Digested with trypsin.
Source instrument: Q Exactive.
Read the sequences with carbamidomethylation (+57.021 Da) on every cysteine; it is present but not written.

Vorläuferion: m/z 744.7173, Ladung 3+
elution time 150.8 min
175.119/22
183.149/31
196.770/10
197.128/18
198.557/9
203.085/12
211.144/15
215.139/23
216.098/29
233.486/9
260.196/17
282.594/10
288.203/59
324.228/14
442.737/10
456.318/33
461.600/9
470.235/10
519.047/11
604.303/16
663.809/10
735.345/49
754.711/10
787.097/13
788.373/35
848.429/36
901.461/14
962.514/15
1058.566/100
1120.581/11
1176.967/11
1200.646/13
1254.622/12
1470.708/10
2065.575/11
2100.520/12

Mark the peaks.
y1 175.119
y2 288.203
y5 604.303
y6 735.345
y7 848.429
y9 1058.566
y11 1200.646
b2 216.098
b7 788.373
b8 901.461
internal PL-CO 183.149
internal MA 203.085
internal PL 211.144
internal PLI 324.228

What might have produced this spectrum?
SQMALWAIMAAPLIMSNDLR
Match confidence: 99%

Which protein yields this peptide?
Alpha-galactosidase (LOC127367454, A0A8C4HQQ1), residues 270 to 289.

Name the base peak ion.
Ion: y9. m/z: 1058.566. Corresponds to the last 9 residues (PLIMSNDLR), charge 1+.